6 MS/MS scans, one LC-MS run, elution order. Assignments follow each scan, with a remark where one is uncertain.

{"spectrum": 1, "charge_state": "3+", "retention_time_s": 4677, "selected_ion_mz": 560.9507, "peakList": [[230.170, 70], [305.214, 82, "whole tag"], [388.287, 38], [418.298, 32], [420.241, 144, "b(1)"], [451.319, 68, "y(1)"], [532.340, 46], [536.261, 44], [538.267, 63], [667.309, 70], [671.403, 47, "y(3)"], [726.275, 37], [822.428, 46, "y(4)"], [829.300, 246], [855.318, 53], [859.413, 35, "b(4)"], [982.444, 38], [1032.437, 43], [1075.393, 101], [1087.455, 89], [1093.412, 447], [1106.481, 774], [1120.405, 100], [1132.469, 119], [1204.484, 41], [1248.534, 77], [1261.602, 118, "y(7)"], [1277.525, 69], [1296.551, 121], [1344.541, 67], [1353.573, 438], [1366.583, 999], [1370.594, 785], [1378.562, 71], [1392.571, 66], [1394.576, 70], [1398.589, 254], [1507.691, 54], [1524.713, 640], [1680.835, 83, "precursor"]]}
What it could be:
1) [+304.2071]-DYFEEYGK[+304.2071], carrying a sodium ion in place of a proton (+21.982 Da) at an undetermined site, about even, 40%

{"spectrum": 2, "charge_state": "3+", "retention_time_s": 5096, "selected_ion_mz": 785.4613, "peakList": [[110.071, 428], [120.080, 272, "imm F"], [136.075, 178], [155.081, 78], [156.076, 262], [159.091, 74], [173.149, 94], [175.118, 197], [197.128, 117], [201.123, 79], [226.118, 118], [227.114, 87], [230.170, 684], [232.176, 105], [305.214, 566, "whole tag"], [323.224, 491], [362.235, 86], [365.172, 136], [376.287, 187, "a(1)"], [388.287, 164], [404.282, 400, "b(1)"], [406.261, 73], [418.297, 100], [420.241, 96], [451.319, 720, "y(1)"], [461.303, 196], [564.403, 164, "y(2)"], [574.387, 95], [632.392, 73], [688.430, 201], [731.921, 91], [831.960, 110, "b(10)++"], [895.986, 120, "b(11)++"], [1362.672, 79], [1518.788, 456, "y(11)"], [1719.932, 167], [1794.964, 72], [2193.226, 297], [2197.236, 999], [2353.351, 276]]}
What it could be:
1) [+304.2071]-VK[+304.2071]PFMTGAAEQIK[+304.2071] + a sodium ion in place of a proton (+21.982 Da) (site open), about even, 40%

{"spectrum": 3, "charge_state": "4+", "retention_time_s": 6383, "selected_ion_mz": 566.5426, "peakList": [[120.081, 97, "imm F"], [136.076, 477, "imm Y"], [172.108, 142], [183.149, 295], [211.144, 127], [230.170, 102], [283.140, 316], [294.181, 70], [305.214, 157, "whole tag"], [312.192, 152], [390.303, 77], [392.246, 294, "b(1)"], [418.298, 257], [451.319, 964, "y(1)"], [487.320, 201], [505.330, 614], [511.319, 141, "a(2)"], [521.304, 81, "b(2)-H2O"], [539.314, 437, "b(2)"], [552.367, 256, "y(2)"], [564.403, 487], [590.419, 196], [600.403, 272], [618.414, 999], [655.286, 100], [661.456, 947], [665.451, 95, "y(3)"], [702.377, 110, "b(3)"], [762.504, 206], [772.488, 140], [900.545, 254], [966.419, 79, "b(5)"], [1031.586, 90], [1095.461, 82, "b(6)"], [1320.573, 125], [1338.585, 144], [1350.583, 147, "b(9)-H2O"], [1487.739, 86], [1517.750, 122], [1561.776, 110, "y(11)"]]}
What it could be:
1) [+304.2071]-SFYPEEVSSMVLTK[+304.2071], carrying a calcium ion in place of two protons (+37.947 Da) at an undetermined site, highly likely, 90%

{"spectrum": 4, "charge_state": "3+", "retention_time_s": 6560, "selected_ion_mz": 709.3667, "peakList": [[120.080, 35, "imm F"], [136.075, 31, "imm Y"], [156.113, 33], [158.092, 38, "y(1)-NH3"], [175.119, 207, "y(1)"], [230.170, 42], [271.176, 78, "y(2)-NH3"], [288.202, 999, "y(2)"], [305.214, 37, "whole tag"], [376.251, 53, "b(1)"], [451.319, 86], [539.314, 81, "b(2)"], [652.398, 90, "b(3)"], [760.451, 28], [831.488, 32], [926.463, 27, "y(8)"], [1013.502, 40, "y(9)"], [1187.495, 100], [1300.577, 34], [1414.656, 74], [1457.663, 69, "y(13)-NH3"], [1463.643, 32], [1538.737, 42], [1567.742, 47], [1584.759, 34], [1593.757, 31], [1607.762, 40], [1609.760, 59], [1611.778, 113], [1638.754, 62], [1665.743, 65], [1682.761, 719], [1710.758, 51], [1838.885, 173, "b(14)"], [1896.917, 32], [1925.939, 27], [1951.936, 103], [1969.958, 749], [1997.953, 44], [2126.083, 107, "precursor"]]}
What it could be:
1) [+304.2071]-AYLPVNESFGFTADLR and a sodium ion in place of a proton (+21.982 Da), position not fixed by the fragments, about even, 40%

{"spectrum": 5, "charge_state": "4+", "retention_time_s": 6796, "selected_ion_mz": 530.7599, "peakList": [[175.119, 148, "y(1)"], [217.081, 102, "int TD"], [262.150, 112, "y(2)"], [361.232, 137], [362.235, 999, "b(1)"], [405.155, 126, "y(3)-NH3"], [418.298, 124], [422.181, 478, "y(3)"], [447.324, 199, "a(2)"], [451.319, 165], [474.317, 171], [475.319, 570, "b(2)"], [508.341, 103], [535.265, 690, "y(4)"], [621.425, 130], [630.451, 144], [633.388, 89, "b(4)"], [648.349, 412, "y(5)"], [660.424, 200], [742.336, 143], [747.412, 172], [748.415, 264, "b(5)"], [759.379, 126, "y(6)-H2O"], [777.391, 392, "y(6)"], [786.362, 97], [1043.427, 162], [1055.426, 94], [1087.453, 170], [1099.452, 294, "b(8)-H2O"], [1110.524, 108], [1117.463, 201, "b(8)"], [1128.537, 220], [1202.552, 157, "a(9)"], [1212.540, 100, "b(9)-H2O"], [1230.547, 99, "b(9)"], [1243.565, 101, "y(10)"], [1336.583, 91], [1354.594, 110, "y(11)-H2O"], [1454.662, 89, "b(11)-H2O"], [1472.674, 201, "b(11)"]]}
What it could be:
1) [+304.2071]-GLGTDEDSLIEIIC[+57.0215]SR with a calcium ion in place of two protons (+37.947 Da) (unlocalised), highly likely, 90%

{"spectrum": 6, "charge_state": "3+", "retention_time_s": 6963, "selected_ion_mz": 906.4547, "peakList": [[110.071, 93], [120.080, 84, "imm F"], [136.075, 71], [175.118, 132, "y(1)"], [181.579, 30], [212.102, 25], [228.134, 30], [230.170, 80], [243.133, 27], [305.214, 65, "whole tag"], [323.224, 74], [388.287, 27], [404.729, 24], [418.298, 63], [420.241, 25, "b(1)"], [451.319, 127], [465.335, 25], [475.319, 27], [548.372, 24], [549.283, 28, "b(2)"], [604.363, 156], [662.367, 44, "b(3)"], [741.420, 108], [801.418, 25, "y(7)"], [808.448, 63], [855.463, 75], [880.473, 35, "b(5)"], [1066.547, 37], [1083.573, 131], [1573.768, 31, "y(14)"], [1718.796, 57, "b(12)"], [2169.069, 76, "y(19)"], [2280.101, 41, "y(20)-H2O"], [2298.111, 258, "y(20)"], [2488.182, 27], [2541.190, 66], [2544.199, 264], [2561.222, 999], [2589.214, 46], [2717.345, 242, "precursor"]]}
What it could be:
1) [+304.2071]-DELFALEQSC[+57.0215]AQVVLQAANER plus a sodium ion in place of a proton (+21.982 Da), site not determined, about even, 40%

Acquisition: The biological source of the sample is Mus musculus. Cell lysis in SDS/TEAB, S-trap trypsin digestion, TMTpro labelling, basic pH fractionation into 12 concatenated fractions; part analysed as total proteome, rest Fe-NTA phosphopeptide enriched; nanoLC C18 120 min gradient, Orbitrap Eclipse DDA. Sample details: material: chondrocytes; extract: total protein (unenriched); fraction: 09. Protein digestion was performed with trypsin.